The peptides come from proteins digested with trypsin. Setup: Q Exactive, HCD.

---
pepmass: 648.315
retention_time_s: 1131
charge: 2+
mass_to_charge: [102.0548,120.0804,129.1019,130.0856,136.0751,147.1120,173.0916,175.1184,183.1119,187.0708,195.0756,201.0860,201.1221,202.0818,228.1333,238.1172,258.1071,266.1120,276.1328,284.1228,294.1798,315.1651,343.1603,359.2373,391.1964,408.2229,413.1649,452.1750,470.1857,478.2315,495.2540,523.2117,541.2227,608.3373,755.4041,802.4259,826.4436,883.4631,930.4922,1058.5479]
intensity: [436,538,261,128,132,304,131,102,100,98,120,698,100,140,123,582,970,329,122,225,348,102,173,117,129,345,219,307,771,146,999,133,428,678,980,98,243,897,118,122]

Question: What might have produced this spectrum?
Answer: [Gln->pyro-Glu]-QTAEGAFLSNFK
Certainty: 0.99
Also possible: none

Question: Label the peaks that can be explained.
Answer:
m/z 147.1120: y1
m/z 294.1798: y2
m/z 408.2229: y3
m/z 495.2540: y4
m/z 608.3373: y5
m/z 755.4041: y6
m/z 826.4436: y7
m/z 883.4631: y8
m/z 284.1228: b3
m/z 413.1649: b4
m/z 470.1857: b5
m/z 541.2227: b6
m/z 129.1019: y1-H2O
m/z 130.0856: y1-NH3
m/z 391.1964: y3-NH3
m/z 478.2315: y4-NH3
m/z 195.0756: b2-H2O
m/z 266.1120: b3-H2O
m/z 452.1750: b5-H2O
m/z 523.2117: b6-H2O
m/z 173.0916: int. TA
m/z 183.1119: int. LS-H2O
m/z 187.0708: int. EG
m/z 201.0860: int. AE
m/z 201.1221: int. LS
m/z 202.0818: int. SN
m/z 258.1071: int. AEG
m/z 276.1328: int. GAF
m/z 315.1651: int. LSN
m/z 102.0548: Imm-E
m/z 120.0804: Imm-F

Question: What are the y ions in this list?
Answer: y1, y2, y3, y4, y5, y6, y7 and y8.

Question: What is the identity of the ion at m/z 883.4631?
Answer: Ion y8 is the peak at m/z 883.4631: the last 8 residues (GAFLSNFK), charge 1+.

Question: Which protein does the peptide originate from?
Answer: Cytosol aminopeptidase (lap, Q5V9F0, Dictyostelium discoideum), residues 144 to 155.

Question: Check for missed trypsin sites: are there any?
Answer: Zero missed sites.